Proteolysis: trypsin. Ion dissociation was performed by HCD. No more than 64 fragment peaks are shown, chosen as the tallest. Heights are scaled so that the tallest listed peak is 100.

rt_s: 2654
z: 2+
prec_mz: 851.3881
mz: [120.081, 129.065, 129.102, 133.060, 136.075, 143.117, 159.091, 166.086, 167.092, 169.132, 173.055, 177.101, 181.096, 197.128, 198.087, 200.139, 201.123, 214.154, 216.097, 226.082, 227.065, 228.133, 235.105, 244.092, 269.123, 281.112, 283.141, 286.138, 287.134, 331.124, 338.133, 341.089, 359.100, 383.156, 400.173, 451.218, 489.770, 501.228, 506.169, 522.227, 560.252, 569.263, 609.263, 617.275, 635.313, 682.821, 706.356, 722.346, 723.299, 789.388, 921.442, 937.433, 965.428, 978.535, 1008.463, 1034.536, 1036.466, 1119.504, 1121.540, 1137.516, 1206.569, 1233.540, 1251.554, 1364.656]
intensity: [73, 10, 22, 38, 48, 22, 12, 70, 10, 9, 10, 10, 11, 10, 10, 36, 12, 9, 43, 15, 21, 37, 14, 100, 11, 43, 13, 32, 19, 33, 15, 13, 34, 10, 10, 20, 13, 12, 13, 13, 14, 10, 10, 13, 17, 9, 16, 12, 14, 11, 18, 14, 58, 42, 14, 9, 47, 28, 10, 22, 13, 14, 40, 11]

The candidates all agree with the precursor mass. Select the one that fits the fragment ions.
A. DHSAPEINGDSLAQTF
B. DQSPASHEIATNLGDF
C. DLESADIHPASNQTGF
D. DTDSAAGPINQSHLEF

B = DQSPASHEIATNLGDF.

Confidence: 99%
Matched peaks: F immonium (120.081), y1 (166.086), int GD (173.055), int NL-CO (200.139), a2 (216.097), b2-H2O (226.082), b2-NH3 (227.065), int NL (228.133), b2 (244.092), int ATN-H2O (269.123), y2 (281.112), int LGD (286.138), int ATN (287.134), b3 (331.124), y3 (338.133), y4 (451.218), int PASHE (522.227), b11-H2O(2+) (560.252), b11(2+) (569.263), b12-H2O(2+) (617.275), int PASHEI (635.313), b13(2+) (682.821), b7 (723.299), a9 (937.433), b9 (965.428), b10 (1036.466), b11-H2O (1119.504), b11 (1137.516), b12-H2O (1233.540), b12 (1251.554)